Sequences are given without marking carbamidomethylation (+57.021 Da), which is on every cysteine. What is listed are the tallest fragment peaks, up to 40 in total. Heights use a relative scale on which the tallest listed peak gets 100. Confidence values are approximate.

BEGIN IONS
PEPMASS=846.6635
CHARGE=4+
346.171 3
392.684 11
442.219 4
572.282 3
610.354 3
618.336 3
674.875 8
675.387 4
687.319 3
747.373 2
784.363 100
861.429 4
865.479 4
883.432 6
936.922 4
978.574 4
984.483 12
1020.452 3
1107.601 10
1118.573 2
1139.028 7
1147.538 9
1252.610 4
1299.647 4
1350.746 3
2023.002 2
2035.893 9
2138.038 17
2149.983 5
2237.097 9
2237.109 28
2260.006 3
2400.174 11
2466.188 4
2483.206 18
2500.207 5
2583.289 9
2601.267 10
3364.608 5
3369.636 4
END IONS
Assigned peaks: 784.363 (y6), 2483.206 (b22-H2O), 2138.038 (b19), 984.483 (y8), 2400.174 (b21), 392.684 (y6^2), 1107.601 (b11), 2583.289 (b23-NH3), 2035.893 (y16), 2237.097 (b20), 1147.538 (y9), 674.875 (b13^2), 1139.028 (y18^2), 883.432 (y7), 978.574 (b10), 442.219 (y7^2), 865.479 (b9), 936.922 (y15^2), 618.336 (b12^2), 572.282 (y4), 687.319 (y5), 610.354 (b6), 2260.006 (y18-NH3), 2023.002 (b18)
Proposed peptide: KVPDGLPSALEQLYMEHNN(+0.98)VYTVPDSYFR
Posterior probability: 75%
Alternatives: KVPDGLPSALEQLYMEHN(+0.98)NVYTVPDSYFR 20%
Positional isomers that this scan does not fully resolve.
Protein match: Fibromodulin (FMOD, Q06828)
Location: 237-265
Protein's organism: Homo sapiens
Neutral mass: 3382.625 Da

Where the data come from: Organism(s): Homo sapiens. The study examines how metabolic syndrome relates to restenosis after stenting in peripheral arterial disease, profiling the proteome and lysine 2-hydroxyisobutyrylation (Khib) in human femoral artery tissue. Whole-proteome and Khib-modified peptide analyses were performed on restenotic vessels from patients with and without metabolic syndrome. Enzyme: trypsin. Measured on timsTOF Pro. Peaks come from MaxQuant's processed lists, in which most multiply charged fragments are given as 1+.